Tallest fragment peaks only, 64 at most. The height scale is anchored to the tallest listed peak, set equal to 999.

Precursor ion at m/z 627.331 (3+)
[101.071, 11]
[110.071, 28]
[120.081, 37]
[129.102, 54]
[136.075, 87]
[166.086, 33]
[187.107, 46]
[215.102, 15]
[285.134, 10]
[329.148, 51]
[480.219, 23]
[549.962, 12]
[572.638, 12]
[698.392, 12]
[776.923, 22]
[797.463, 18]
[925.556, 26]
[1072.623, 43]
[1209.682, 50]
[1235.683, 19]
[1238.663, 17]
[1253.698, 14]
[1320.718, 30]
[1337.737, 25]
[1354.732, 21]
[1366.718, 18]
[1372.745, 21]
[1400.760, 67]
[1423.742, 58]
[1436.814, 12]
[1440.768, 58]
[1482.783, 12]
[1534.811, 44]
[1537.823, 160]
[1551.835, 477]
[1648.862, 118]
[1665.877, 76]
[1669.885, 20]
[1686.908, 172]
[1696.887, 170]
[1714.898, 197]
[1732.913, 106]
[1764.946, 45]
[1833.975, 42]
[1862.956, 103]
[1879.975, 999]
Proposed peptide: DVQHFKVLRDGAGKYF - very strong, 99%
Calculated monoisotopic mass: 1878.9741 Da; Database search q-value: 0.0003; Protein: Growth factor receptor-bound protein 2 (GRB2, Q3T0F9); Protein positions: 104-119; Stretches of unproven order: K6-D10, G11-A12
Peak identities: 101.071 immonium Q | 110.071 immonium H | 120.081 immonium F | 136.075 immonium Y | 166.086 y1 | 187.107 a2 | 215.102 b2 | 285.134 int HF | 329.148 y2 | 480.219 b4 | 1235.683 y11-H2O | 1238.663 b10 | 1253.698 y11 | 1366.718 b12 | 1400.760 y12 | 1423.742 b13 | 1534.811 b14-NH3 | 1537.823 y13 | 1551.835 b14 | 1648.862 y14-NH3 | 1665.877 y14 | 1686.908 a15 | 1696.887 b15-H2O | 1714.898 b15 | 1764.946 y15 | 1879.975 precursor

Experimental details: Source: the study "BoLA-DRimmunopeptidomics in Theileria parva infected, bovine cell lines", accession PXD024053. The origin of the sample is Bos taurus. Enzyme field: none; sample not digested.